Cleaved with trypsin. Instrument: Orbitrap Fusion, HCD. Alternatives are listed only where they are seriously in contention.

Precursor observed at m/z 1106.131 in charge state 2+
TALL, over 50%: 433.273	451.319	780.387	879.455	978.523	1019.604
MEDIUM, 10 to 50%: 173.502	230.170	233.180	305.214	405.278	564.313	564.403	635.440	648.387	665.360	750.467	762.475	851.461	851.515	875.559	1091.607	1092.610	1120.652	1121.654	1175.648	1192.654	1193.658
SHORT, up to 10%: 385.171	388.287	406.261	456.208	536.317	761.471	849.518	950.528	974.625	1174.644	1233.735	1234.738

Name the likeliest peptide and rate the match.
[TMTpro]-QMTDVVLTPATDALK[TMTpro] - 99%

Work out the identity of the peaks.
whole tag	305.214
internal-PATD	385.171
a1	405.278
b1	433.273
y1	451.319
internal-PATDA	456.208
a2	536.317
b2	564.313
y2	564.403
y3	635.440
b3	665.360
y4	750.467
b4	780.387
a5	851.461
y5	851.515
b5	879.455
a6	950.528
b6	978.523
y7	1019.604
b7	1091.607
b7 isotope	1092.610
y8	1120.652
y8 isotope	1121.654
b8-H2O	1174.644
b8	1192.654
b8 isotope	1193.658
y9	1233.735
y9 isotope	1234.738

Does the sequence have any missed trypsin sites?
No.

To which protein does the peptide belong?
Nuclear pore complex protein Nup93 (Nup93, Q66HC5), residues 229 to 243.